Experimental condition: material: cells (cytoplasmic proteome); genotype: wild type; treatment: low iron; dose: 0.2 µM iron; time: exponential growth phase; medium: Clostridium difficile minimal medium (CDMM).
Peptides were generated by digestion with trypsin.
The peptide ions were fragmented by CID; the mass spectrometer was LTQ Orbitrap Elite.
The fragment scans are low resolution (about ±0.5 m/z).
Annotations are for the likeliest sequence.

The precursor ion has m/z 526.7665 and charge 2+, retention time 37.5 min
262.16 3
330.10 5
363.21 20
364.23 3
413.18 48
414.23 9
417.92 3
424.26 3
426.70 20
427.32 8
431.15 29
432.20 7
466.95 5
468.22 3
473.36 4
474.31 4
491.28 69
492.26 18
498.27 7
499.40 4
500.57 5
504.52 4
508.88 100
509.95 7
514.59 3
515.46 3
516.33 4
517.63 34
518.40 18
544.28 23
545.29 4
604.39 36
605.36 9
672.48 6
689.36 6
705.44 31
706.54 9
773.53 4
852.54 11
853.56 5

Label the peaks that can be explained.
[(262.16, "y2"), (363.21, "y3"), (491.28, "y4"), (604.39, "y5"), (705.44, "y6"), (852.54, "y7"), (426.70, "y7^2"), (473.36, "y4-H2O"), (474.31, "y4-NH3"), (431.15, "b4-H2O"), (544.28, "b5-H2O"), (672.48, "b6-H2O"), (773.53, "b7-H2O"), (517.63, "parent-H2O^2"), (364.23, "y3 M+1"), (432.20, "b4-H2O M+1"), (492.26, "y4 M+1"), (545.29, "b5-H2O M+1"), (605.36, "y5 M+1"), (706.54, "y6 M+1"), (853.56, "y7 M+1")]

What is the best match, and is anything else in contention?
EAFTIQTDK
Estimated confidence: near certain

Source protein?
Cell wall protein V (cwpV, B6EFG6), residues 364 to 372; number of other genes with the same peptide: 3.